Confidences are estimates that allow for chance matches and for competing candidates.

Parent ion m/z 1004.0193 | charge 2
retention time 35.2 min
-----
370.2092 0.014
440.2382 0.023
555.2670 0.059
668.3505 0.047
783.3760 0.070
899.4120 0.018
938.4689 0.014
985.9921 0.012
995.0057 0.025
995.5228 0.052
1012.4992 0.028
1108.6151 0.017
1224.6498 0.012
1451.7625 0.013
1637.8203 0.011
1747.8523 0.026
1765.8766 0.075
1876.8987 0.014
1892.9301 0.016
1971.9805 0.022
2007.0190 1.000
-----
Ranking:
1. LQQE(cam)LDDLLVDLDHQR, probability 80%
2. LQQELD(cam)DLLVDLDHQR, probability 5%
3. LQQELDD(cam)LLVDLDHQR, probability 5%
Too few site-determining ions to place the modification firmly.
Protein match: Myosin-9 (Myh9, Q8VDD5)
Organism: Mus musculus
Marked peaks for the first candidate: 440.2382 [y(3)], 555.2670 [y(4)], 668.3505 [y(5)], 783.3760 [y(6)], 995.5228 [y(8)], 1108.6151 [y(9)], 1451.7625 [y(12)], 1637.8203 [y(13)], 1765.8766 [y(14)], 370.2092 [b(3)], 899.4120 [b(7)], 1012.4992 [b(8)], 1224.6498 [b(10)], 1747.8523 [y(14)-H2O], 1876.8987 [y(15)-NH3], 938.4689 [y(15)-H2O++], 995.0057 [precursor-H2O++], 2007.0190 [precursor]

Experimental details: Taxon: Mus musculus. Recorded for this sample: material: bone marrow myeloma cells; treatment: immunoprecipitation with anti-YBX1 antibody; extract: YBX1 immunoprecipitate, in-gel trypsin digest. Protease used: trypsin. Spectra were recorded on Q Exactive HF using CID fragmentation.